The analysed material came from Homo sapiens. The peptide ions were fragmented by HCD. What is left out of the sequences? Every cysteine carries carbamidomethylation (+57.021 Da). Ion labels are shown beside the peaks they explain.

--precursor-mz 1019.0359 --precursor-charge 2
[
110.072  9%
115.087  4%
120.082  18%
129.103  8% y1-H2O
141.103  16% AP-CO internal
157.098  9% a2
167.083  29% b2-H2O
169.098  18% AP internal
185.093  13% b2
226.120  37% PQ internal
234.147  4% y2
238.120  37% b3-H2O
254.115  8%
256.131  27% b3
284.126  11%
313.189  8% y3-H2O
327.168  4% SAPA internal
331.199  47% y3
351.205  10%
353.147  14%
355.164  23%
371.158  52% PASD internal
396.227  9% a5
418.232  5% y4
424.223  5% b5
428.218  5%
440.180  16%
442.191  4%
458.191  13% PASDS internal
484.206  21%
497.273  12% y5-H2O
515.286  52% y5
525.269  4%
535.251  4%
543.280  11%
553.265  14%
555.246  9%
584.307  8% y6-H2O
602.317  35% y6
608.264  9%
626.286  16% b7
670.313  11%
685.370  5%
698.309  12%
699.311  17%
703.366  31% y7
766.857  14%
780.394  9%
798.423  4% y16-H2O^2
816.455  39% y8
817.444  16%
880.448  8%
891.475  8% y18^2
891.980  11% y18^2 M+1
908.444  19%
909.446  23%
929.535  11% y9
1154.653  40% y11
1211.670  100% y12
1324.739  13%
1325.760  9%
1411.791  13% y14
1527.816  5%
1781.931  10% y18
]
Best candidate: PSAPASDSIGPQILTSPSPSK (prob. 99%)
Modifications: none; Formula: C88H145N23O32; Calculated mass: 2036.0426 Da; Precursor mass error: +7.2 ppm; Cleavages seen: 14 of 20; Protein: Serine/threonine-protein kinase B-raf (BRAF, P15056); Residues: 318-338; Protein's organism: Homo sapiens; Order not shown by the fragments: P1-S2, P4-A5, S6-D7, S8-I9, P11-Q12, S20-K21